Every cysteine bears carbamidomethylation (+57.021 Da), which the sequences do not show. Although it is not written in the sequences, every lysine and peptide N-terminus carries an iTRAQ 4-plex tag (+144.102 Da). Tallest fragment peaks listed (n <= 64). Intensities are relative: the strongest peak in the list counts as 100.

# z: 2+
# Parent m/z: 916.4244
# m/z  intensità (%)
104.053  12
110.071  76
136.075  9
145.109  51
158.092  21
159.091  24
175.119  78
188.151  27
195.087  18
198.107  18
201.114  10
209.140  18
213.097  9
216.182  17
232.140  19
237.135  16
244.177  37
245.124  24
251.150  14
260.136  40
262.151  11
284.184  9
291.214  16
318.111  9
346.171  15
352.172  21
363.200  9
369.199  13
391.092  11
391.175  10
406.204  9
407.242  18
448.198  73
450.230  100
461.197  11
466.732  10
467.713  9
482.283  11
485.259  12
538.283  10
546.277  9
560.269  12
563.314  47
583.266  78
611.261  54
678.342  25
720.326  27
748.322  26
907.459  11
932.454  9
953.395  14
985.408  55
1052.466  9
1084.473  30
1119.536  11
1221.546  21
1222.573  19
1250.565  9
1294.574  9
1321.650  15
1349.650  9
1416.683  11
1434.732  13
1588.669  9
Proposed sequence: VYMNQVCDDTVTSR
Conf.: confident, 99%
Elemental formula: C72[13C]3H122N21[15N]O27S2
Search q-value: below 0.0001
Protein: Armadillo repeat-containing X-linked protein 3 (Armcx3, Q8BHS6)
Protein positions: 202-215
Protein's organism: Mus musculus
Neutral mass: 1830.834 Da
Fragment matches:
104.053 → M immonium
136.075 → Y immonium
145.109 → cleaved tag
158.092 → y1-NH3
175.119 → y1
216.182 → a1
244.177 → b1
245.124 → y2-NH3
262.151 → y2
346.171 → y3-NH3
363.200 → y3
391.092 → int CDD
407.242 → b2
538.283 → b3
563.314 → y5
678.342 → y6
953.395 → y8
1052.466 → y9
1294.574 → y11
1588.669 → y13

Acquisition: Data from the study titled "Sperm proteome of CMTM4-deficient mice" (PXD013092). Sample species: Mus musculus. Sample details: material: sperm; itraq mix: Cmtm4 knockout and wild type. Digest: trypsin. Instrument used: Q Exactive.